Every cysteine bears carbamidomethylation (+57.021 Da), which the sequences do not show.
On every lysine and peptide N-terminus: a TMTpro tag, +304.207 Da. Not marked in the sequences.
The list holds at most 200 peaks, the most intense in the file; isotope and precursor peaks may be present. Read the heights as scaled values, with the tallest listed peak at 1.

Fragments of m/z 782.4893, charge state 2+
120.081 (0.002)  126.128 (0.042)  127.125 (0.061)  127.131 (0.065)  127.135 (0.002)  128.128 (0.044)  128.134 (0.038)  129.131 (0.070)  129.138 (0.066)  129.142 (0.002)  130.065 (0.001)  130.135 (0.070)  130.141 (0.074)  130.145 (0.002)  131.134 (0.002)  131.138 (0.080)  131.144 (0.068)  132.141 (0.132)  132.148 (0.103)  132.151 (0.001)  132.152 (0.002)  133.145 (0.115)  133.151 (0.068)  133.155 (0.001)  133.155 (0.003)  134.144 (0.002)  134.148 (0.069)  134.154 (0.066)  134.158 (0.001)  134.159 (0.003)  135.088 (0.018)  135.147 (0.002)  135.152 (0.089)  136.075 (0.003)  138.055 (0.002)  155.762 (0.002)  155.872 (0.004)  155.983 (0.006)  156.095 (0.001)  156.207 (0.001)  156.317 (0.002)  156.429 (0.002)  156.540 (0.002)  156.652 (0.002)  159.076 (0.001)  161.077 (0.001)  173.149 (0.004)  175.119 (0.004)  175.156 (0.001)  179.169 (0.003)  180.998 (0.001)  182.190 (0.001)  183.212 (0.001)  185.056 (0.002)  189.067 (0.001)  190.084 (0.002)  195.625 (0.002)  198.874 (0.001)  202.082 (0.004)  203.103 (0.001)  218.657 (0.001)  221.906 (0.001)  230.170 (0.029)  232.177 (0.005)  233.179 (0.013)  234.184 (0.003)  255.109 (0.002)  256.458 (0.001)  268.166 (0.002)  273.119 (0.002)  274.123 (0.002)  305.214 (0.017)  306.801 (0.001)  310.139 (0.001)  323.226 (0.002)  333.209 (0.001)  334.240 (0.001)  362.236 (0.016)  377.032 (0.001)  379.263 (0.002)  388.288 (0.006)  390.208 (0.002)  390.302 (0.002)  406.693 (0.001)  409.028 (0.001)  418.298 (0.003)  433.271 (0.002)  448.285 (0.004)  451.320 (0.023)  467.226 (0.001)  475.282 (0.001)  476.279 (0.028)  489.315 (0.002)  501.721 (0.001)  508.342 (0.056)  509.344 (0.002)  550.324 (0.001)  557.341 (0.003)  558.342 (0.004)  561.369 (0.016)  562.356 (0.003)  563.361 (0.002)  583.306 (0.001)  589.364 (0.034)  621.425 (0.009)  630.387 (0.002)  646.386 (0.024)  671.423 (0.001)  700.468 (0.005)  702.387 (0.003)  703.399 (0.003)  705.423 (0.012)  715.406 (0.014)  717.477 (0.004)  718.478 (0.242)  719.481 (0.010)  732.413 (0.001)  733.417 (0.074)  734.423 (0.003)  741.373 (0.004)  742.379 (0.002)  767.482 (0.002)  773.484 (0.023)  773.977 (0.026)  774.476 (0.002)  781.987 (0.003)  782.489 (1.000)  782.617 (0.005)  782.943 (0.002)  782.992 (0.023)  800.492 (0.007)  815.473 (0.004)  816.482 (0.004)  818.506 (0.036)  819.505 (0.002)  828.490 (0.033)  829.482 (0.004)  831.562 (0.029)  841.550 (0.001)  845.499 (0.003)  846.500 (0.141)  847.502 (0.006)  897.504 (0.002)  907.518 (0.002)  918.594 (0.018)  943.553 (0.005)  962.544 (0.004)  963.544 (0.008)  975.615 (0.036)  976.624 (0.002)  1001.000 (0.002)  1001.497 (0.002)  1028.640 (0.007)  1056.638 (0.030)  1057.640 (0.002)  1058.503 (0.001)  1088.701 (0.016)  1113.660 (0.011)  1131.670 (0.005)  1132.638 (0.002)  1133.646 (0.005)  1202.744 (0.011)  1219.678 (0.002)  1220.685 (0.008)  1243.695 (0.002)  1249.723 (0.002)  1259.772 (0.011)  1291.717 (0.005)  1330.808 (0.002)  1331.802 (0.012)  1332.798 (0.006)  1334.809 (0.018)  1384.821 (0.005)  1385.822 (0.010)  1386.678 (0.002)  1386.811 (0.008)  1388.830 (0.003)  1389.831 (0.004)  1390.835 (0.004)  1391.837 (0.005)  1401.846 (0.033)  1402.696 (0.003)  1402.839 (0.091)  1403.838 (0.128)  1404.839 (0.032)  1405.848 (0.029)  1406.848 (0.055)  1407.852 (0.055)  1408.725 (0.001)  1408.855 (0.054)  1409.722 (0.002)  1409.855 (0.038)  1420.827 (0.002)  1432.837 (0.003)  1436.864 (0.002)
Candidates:
1) GNLGSLPLGK, probability 99%
Mods: only the fixed ones
Elemental formula: C58[13C]14H124N14[15N]4O19
Precursor error: -0.0 ppm
Organism: Mus musculus
Precursor neutral mass: 1562.964 Da
Residues the ladder does not order: none
Explained peaks: 126.128 [reporter]; 127.125 [reporter]; 127.131 [reporter]; 127.135 [reporter]; 128.128 [reporter]; 128.134 [reporter]; 129.131 [reporter]; 129.138 [reporter]; 129.142 [reporter]; 130.135 [reporter]; 130.141 [reporter]; 130.145 [reporter]; 131.134 [reporter]; 131.138 [reporter]; 131.144 [reporter]; 132.141 [reporter]; 132.148 [reporter]; 132.151 [reporter]; 132.152 [reporter]; 133.145 [reporter]; 133.151 [reporter]; 133.155 [reporter]; 133.155 [reporter]; 134.144 [reporter]; 134.148 [reporter]; 134.154 [reporter]; 134.158 [reporter]; 134.159 [reporter]; 135.147 [reporter]; 135.152 [reporter]; 268.166 [int. PLG]; 305.214 [cleaved tag]; 334.240 [a1]; 362.236 [b1]; 448.285 [a2]; 451.320 [y1]; 476.279 [b2]; 508.342 [y2]; 509.344 [y2 isotope]; 561.369 [a3]; 589.364 [b3]; 621.425 [y3]; 646.386 [b4]; 700.468 [y4-H2O]; 705.423 [a5]; 715.406 [b5-H2O]; 718.478 [y4]; 719.481 [y4 isotope]; 733.417 [b5]; 734.423 [b5 isotope]; 773.484 [precursor-H2O^2+]; 773.977 [precursor-NH3^2+]; 774.476 [precursor-NH3^2+ isotope]; 782.489 [precursor^2+]; 782.992 [precursor^2+ isotope]; 818.506 [a6]; 819.505 [a6 isotope]; 828.490 [b6-H2O]; 829.482 [b6-NH3]; 831.562 [y5]; 846.500 [b6]; 847.502 [b6 isotope]; 918.594 [y6]; 943.553 [b7]; 975.615 [y7]; 976.624 [y7 isotope]; 1028.640 [a8]; 1056.638 [b8]; 1057.640 [b8 isotope]; 1088.701 [y8]; 1113.660 [b9]; 1202.744 [y9]

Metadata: The analysed material came from Mus musculus. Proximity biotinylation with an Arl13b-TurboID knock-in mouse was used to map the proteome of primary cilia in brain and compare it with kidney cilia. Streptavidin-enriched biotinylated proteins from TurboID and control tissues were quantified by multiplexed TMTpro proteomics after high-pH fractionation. Experimental condition: extract: streptavidin-enriched biotinylated proteins; fraction: fraction 10. The digest was prepared with trypsin. Peptide fragmentation: HCD.